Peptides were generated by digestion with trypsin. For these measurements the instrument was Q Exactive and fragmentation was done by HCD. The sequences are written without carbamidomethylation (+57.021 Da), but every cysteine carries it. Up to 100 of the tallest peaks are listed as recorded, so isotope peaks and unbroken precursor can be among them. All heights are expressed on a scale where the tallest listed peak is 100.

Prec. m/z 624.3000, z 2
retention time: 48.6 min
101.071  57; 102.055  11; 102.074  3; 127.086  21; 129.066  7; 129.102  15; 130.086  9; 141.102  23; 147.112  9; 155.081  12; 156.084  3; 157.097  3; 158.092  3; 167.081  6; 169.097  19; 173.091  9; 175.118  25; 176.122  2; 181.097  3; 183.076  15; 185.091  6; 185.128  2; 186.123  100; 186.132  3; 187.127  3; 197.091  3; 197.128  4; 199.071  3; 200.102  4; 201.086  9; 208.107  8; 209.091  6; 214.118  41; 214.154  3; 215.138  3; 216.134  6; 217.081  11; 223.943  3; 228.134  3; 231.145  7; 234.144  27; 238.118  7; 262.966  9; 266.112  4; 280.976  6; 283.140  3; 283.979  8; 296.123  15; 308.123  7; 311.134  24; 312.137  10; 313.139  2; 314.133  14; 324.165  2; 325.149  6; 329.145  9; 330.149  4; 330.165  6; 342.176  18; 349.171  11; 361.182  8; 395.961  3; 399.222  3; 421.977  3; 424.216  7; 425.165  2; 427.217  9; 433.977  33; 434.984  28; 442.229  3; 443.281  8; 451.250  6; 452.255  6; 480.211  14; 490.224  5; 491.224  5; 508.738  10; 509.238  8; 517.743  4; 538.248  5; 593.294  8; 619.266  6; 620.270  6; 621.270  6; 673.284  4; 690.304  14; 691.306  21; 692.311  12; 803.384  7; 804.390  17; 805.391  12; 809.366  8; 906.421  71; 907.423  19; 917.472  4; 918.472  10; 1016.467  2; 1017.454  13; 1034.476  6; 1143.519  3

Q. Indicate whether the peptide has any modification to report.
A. None to report.

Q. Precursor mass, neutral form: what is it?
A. Neutral mass: 1246.585 Da; formula: (m/z − 1.00728) × 2.

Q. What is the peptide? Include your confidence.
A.
1. NVQPSELMDSK (99%)

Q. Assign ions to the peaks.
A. 147.112 = y1; 234.144 = y2; 349.171 = y3; 480.211 = y4; 593.294 = y5; 809.366 = y7; 906.421 = y8; 1034.476 = y9; 517.743 = y9 2+; 214.118 = b2; 342.176 = b3; 129.102 = y1-H2O; 130.086 = y1-NH3; 216.134 = y2-H2O; 1016.467 = y9-H2O; 1017.454 = y9-NH3; 508.738 = y9-H2O 2+; 197.091 = b2-NH3; 324.165 = b3-H2O; 325.149 = b3-NH3; 186.123 = a2; 296.123 = internal-PSE-H2O; 314.133 = internal-PSE; 330.165 = internal-SEL; 427.217 = internal-PSEL; 673.284 = internal-PSELMD; 101.071 = Imm-Q; 102.055 = Imm-E; 102.074 = Imm-Q iso1; 187.127 = a2 iso1; 509.238 = y9-H2O 2+ iso1; 907.423 = y8 iso1

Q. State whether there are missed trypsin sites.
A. Zero.